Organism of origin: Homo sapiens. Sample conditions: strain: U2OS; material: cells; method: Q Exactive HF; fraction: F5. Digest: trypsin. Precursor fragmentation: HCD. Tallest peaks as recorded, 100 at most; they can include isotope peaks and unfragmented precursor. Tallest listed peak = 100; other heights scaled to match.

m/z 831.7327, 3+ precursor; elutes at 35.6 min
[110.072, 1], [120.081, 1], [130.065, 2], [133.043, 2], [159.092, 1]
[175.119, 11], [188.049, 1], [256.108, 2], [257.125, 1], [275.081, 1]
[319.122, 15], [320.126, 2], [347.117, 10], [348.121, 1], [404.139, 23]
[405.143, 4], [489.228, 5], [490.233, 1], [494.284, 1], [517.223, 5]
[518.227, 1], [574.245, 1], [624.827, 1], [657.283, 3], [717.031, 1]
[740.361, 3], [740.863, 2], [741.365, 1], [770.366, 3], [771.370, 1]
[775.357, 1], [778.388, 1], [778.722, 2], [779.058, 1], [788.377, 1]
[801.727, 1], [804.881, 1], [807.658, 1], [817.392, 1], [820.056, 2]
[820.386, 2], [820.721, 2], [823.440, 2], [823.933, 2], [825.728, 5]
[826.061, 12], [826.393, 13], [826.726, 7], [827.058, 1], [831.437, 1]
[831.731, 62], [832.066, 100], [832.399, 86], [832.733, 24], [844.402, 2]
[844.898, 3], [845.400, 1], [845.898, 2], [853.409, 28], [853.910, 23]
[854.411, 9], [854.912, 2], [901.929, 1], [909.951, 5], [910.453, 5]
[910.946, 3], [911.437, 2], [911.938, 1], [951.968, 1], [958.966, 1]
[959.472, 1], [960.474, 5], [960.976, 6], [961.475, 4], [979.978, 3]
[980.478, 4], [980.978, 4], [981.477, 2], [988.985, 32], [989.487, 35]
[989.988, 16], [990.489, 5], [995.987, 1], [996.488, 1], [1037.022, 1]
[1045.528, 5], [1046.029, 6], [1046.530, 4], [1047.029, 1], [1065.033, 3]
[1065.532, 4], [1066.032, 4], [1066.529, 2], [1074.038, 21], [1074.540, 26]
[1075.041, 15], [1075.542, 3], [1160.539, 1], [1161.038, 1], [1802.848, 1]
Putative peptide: C(+57.02)WGIGTIPEAC(+57.02)PVRGSEEYRR, almost certain
Mods: carbamidomethylation on C1 and carbamidomethylation on C11
Mass error: +3.0 ppm
Intensity explained: 95%
Cleavages seen: 12 of 20
From protein: Fibrillin-2 (FBN2, P35556)
Protein positions: 395-415
Protein's organism: Homo sapiens
Precursor neutral mass: 2492.176 Da
Residues the ladder does not order: A10-C11, P12-E18, Y19-R20
Fragment ions:
- p^3+i, 832.07
- p^3+2i, 832.40
- p^3, 831.73
- y17^2+i, 989.49
- y17^2, 988.99
- y14^2, 853.41
- y19^2+i, 1074.54
- p^3+3i, 832.73
- b3, 404.14
- y14^2+i, 853.91
- y19^2, 1074.04
- y17^2+2i, 989.99
- y19^2+2i, 1075.04
- a2, 319.12
- p-NH3^3+i, 826.39
- p-NH3^3, 826.06
- y1, 175.12
- b2, 347.12
- y14^2+2i, 854.41
- p-NH3^3+2i, 826.73
- y18^2+i, 1046.03
- y16^2+i, 960.98
- y15^2+i, 910.45
- p-H2O^3, 825.73
- y18^2, 1045.53
- a4, 489.23
- y17^2+3i, 990.49
- y15^2, 909.95
- b4, 517.22
- y16^2, 960.47
- y19-H2O^2+i, 1065.53
- y17-H2O^2+2i, 980.98
- y19-H2O^2+2i, 1066.03
- b3+i, 405.14
- y17-H2O^2+i, 980.48
- y16^2+2i, 961.48
- y18^2+2i, 1046.53
- y14-NH3^2, 844.90
- y17-H2O^2, 979.98
- y19^2+3i, 1075.54
- y12^2, 740.36
- y19-H2O^2, 1065.03
- b6-H2O, 657.28
- b7-H2O, 770.37
- a1, 133.04
- y20^3+i, 778.72
- y19-H2O^2+3i, 1066.53
- y17-H2O^2+3i, 981.48
- y12^2+i, 740.86
- y14-H2O^2, 844.40
- y14^2+3i, 854.91
- a2+i, 320.13
- y14-NH3^2+2i, 845.90
- b2+i, 348.12
- b5, 574.25
- y14-NH3^2+i, 845.40
- b4+i, 518.23
- y10^2, 624.83
- y16-NH3^2, 951.97
- b7-H2O+i, 771.37
- y20^3, 778.39
- b7, 788.38
- y20^3+2i, 779.06
- y3, 494.28
- y18-NH3^2, 1037.02
- y13^2, 804.88
- a4+i, 490.23
- imm W, 159.09
- y12^2+2i, 741.37
- p-NH3^3+3i, 827.06
- y18^2+3i, 1047.03